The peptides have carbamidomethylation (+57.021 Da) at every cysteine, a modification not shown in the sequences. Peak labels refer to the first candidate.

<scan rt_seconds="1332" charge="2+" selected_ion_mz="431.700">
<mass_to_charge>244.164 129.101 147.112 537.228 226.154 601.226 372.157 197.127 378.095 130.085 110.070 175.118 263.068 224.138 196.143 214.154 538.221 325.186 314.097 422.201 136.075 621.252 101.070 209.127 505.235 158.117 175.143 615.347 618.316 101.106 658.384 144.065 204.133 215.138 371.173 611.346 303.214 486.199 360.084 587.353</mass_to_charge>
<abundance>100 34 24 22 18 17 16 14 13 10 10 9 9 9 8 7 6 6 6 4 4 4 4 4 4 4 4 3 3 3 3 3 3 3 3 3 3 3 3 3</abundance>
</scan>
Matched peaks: 147.112 y1, 244.164 y2, 621.252 y5, 129.101 y1-H2O, 130.085 y1-NH3, 226.154 y2-H2O, 224.138 b2-H2O, 325.186 b3-CH4SO, 371.173 b3-H2O, 372.157 b3-NH3, 486.199 b4-H2O, 601.226 b5-H2O, 101.070 a1, 214.154 a2, 263.068 int. M[Oxidation]D, 378.095 int. M[Oxidation]DD, 101.106 K immonium
Suggested sequence: QLM[Oxidation]DDPK [confident, 99%]
PTMs: oxidation on M3
Molecular formula: C35H59N9O14S
Share of listed intensity explained: 68%
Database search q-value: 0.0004
From protein: Biotin carboxylase (Fjoh_0644, A5FM87)
Organism: Flavobacterium johnsoniae
Stretches of unproven order: Q1-L2, M3-D5

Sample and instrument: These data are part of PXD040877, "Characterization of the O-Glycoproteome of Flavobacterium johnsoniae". Taxonomy: Flavobacterium johnsoniae UW101. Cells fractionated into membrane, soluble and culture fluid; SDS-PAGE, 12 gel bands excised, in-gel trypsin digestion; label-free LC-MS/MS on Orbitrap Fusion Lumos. Experimental condition: strain: UW101; material: soluble fraction; extract: SDS-PAGE gel bands, trypsin digest. Proteolysis was carried out with trypsin. Data were collected on Orbitrap Fusion Lumos.